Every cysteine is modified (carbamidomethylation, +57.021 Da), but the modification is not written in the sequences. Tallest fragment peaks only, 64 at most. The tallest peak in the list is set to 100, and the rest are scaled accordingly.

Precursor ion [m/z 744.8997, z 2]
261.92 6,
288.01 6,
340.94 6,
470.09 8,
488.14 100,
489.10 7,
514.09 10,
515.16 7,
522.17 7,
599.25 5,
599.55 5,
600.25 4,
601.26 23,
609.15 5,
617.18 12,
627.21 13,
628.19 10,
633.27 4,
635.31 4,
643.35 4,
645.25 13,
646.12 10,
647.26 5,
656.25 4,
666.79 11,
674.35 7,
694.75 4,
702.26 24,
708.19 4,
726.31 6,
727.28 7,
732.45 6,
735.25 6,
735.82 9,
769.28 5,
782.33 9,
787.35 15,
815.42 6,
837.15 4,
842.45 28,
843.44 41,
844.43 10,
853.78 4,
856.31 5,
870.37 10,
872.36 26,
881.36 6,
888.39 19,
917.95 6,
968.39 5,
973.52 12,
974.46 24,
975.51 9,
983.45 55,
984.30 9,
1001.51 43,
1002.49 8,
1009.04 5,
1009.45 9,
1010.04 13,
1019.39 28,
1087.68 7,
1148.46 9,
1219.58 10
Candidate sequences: {"GVLAEFGLTLPEDK": 0.99}
Chemical formula: C68H109N15O22; Precursor mass error: -1.6 ppm; Intensity explained: 58%; Backbone bonds with an ion: 10 of 13; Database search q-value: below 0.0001
Marked peaks: 488.14 y4 | 983.45 b10-H2O | 1001.51 b10 | 1019.39 y9 | 872.36 y8 | 702.26 y6 | 601.26 y5 | 888.39 b9 | 787.35 b8 | 973.52 a10 | 617.18 b6 | 666.79 y12^2 | 870.37 b9-H2O | 1219.58 y11 | 984.30 b10-H2O+i | 1148.46 y10 | 735.82 p-H2O^2 | 1002.49 b10+i | 674.35 b7 | 489.10 y4+i | 261.92 y2 | 815.42 y7 | 769.28 b8-H2O | 599.25 b6-H2O | 656.25 b7-H2O

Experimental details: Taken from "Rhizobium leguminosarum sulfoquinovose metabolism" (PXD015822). The sample comes from Rhizobium cf. leguminosarum. The study examines how Rhizobium leguminosarum metabolises sulfoquinovose by comparing whole-cell proteomes of cultures grown with and without sulfoquinovose. Five biological replicates per growth condition were analysed by label-free quantification. Recorded for this sample: material: whole cell lysate; treatment: sulfoquinovose. Proteolytic enzyme: trypsin. The measurements used LTQ Orbitrap Elite as the mass spectrometer and CID for fragmentation. Fragments were measured at unit resolution, so match them within 0.5 m/z.